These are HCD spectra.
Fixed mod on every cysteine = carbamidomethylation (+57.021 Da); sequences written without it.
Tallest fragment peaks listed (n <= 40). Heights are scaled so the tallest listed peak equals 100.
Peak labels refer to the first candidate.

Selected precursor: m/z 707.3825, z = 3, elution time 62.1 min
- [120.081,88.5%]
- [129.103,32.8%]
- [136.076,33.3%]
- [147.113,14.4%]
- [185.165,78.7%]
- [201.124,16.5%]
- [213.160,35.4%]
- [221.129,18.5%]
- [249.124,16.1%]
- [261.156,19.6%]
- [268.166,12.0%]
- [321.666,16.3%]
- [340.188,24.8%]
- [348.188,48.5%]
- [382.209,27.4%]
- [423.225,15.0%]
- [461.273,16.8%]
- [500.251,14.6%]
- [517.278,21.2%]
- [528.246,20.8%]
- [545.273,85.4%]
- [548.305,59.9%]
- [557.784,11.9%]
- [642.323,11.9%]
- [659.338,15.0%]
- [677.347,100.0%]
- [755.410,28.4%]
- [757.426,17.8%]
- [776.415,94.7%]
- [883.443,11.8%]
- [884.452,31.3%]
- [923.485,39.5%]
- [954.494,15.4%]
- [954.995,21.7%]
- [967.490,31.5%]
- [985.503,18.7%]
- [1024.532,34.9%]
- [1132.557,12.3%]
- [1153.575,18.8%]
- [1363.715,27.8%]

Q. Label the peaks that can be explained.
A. 147.11 -> y1 +K, 261.16 -> y2 +N, 348.19 -> y3 +S, 461.27 -> y4 +L, 548.31 -> y5 +S, 677.35 -> y6 +E, 776.42 -> y7 +V, 923.49 -> y8 +F, 1024.53 -> y9 +T, 1153.58 -> y10 +E, 1363.72 -> y12 +PL, 954.49 -> y17²⁺, 213.16 -> b2 +LV, 757.43 -> b7, 129.10 -> y1-H2O, 659.34 -> y6-H2O, 185.17 -> a2, 201.12 -> internal-SL, 221.13 -> internal-TF-CO, 249.12 -> internal-TF, 268.17 -> internal-PGL, 340.19 -> internal-PLE, 382.21 -> internal-PGLN, 545.27 -> internal-PGLNY, 642.32 -> internal-PGLNYP, 120.08 -> immonium F, 136.08 -> immonium Y, 955.00 -> y17²⁺ isotope

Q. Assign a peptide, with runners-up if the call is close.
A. LVPGLNYPLETFVESLSNK
Estimated confidence: firm
Not ruled out: none

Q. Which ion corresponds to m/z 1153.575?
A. The ion observed at m/z 1153.575 is y10. It represents the last 10 residues (ETFVESLSNK), charge 1+.

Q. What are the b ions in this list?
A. b2 and b7.

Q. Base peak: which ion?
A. For m/z 677.347, the assignment is y6: the last 6 residues (ESLSNK), charge 1+.

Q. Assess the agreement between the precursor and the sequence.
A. Compared with the calculated m/z (707.3807), the error amounts to +2.6 ppm.